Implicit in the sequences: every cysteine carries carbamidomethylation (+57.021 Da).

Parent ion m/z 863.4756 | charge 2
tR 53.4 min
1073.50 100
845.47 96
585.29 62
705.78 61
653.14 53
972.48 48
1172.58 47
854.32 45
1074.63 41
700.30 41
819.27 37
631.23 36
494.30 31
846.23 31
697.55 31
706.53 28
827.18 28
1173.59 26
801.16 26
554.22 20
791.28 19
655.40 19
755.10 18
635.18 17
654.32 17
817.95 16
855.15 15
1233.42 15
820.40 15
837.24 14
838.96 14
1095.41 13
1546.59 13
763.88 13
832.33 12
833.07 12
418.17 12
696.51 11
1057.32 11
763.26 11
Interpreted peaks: 494.30 -> y4, 554.22 -> b5, 631.23 -> y5, 635.18 -> b6-H2O, 653.14 -> b6, 654.32 -> b6 iso1, 655.40 -> y11^2+, 705.78 -> y12^2+, 763.26 -> y13^2+, 854.32 -> prec-H2O^2+, 972.48 -> y8, 1073.50 -> y9, 1074.63 -> y9 iso1, 1095.41 -> b10, 1172.58 -> y10, 1173.59 -> y10 iso1
Top candidate: SLDTHVTNNLHSIIR[+6.0201] [0.99]
Calculated mass: 1724.9265 Da
Error: +5.9 ppm
Share of listed intensity explained: 50%
From protein: Tubulin--tyrosine ligase-like protein 12 (Ttll12, Q3UDE2)
Species: Mus musculus
Order taken from the database: S1-L2, N8-L10, S12-R15

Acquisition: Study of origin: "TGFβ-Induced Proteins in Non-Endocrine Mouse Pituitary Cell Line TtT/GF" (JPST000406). Material from Mus musculus was analysed. Conditions of this sample: strain: TtT/GF; material: cultured cells; silac mix: vehicle (light) and SB431542 TGFβ receptor I inhibitor (heavy); fraction: fraction 15. The digest was prepared with trypsin. Instrument = LTQ Orbitrap. Fragment masses are of low resolution, good to about 0.5 m/z.